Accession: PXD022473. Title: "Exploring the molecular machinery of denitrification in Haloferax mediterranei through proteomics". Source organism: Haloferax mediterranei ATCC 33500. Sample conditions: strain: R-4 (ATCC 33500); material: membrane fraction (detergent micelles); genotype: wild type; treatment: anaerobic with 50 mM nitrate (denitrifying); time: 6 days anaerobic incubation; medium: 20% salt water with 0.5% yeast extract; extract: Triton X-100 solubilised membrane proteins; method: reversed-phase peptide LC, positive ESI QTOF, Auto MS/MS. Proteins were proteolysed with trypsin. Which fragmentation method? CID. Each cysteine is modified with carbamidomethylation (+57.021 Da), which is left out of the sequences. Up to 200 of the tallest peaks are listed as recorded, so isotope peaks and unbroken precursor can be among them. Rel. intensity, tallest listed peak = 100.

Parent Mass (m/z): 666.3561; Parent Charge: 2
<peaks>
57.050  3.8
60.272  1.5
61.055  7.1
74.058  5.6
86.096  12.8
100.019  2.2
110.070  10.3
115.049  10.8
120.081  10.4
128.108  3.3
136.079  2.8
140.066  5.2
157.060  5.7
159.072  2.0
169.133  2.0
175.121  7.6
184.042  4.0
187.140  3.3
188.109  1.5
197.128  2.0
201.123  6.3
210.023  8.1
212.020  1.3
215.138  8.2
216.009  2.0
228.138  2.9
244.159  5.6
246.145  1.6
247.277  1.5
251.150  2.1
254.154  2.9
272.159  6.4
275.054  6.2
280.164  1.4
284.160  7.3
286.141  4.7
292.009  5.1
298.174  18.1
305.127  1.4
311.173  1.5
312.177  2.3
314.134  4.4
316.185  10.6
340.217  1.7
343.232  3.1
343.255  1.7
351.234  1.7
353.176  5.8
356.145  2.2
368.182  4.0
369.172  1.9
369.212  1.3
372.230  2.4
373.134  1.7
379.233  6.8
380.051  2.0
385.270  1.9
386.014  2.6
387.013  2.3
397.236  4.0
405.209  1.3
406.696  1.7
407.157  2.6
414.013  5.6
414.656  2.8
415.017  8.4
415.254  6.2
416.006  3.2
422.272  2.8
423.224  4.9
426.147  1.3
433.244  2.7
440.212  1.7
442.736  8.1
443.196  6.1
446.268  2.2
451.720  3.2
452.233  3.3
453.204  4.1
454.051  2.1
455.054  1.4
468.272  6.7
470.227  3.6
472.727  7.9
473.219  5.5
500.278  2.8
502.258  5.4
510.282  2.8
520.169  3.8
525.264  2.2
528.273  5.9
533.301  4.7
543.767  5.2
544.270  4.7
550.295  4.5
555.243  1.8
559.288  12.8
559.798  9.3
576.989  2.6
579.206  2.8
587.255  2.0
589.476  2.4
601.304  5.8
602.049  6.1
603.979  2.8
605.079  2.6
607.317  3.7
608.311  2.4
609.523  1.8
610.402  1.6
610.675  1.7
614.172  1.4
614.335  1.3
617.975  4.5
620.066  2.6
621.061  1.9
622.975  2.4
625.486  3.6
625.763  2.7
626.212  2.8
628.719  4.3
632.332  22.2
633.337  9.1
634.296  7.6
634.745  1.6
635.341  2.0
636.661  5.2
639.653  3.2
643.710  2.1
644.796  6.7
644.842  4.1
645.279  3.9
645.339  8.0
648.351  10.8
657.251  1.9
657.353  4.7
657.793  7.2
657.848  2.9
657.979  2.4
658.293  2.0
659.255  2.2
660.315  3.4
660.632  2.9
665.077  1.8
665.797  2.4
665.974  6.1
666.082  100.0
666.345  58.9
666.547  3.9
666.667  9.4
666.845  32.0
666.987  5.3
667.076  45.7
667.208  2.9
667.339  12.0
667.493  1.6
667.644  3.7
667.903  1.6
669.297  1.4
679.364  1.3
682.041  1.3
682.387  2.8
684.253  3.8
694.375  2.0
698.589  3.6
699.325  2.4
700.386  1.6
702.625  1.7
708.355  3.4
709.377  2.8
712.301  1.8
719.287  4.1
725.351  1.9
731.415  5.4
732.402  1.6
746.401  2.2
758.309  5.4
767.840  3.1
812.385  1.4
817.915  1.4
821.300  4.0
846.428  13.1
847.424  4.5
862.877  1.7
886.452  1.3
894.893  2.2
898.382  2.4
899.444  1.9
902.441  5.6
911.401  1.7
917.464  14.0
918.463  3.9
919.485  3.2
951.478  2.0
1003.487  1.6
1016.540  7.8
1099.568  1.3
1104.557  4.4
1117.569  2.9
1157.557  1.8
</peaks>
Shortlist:
1. LTTVADVGETVAR - 90%
Mods: none | Precursor mass error: -8.7 ppm | Intensity explained: 20% | Organism: Haloferax mediterranei | Precursor neutral mass: 1330.698 Da
Identified fragments: immonium T = 74.058, immonium L/I = 86.096, y1 = 175.121, a2 = 187.140, b2-18 = 197.128, b2 = 215.138, internal TVA = 272.159, internal VAD = 286.141, b3-18 = 298.174, b3 = 316.185, b4-18 = 397.236, b4 = 415.254, y4 = 446.268, b5-18 = 468.272, y11-18(2+) = 550.295, y11(2+) = 559.288, y12-17(2+) = 601.304, y6 = 632.332, y6 M+1 = 633.337, prec-18(2+) = 657.353, prec-18(2+) M+1 = 657.848, b7 = 700.386, y8 = 846.428, b9 = 886.452, y9-18 = 899.444, y9 = 917.464, y9 M+1 = 918.463, y10 = 1016.540, y11-18 = 1099.568, y11 = 1117.569